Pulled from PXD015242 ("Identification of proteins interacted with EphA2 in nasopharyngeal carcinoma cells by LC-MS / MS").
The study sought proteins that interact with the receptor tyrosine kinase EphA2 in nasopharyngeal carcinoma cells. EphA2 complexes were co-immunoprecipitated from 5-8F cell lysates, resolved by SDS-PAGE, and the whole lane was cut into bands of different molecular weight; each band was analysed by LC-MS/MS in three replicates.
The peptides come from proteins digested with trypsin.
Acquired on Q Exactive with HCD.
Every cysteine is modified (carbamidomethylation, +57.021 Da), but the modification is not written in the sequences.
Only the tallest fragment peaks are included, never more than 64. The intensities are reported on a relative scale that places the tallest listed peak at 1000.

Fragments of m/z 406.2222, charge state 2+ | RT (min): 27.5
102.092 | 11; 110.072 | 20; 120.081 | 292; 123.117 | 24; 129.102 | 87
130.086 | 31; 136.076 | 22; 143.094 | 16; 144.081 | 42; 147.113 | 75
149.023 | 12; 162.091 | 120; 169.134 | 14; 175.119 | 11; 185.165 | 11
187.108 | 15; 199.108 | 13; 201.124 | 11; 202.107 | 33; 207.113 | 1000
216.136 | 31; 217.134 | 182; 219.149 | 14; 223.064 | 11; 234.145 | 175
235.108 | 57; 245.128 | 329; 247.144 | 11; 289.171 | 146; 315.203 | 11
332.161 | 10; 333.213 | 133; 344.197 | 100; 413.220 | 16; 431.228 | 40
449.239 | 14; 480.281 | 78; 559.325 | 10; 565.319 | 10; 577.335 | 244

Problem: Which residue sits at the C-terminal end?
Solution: Lysine, K.

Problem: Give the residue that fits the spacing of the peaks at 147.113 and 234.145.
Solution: The gap is 87.032, which matches serine (S), residue mass 87.032.

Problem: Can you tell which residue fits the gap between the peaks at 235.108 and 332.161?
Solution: The residue matching the gap of 97.053 is proline (P), residue mass 97.053.

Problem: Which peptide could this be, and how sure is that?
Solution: SFPFVSK (prob. 0.99)

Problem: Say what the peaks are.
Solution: 207.11 = a2, 245.13 = internal FP, 120.08 = imm F, 577.34 = y5, 217.13 = internal FP-28, 234.15 = y2, 289.17 = y5(2+), 333.21 = y3, 344.20 = internal PFV, 129.10 = y1-18, 480.28 = y4, 147.11 = y1, 235.11 = b2, 431.23 = internal PFVS, 130.09 = y1-17, 216.14 = y2-18, 187.11 = internal VS, 219.15 = internal FV-28, 315.20 = y3-18, 247.14 = internal FV, 559.33 = y5-18, 332.16 = b3

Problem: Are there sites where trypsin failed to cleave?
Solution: Zero missed sites.

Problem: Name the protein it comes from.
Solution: Carbamoyl-phosphate synthase [ammonia], mitochondrial (CPS1, P31327), residues 1263 to 1269; number of other genes with the same peptide: 1.

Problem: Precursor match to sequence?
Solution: m/z (calc) = 406.2211; error = +2.8 ppm.

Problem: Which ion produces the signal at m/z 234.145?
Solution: That's y2 at m/z 234.145, in other words the last 2 residues (SK), charge 1+.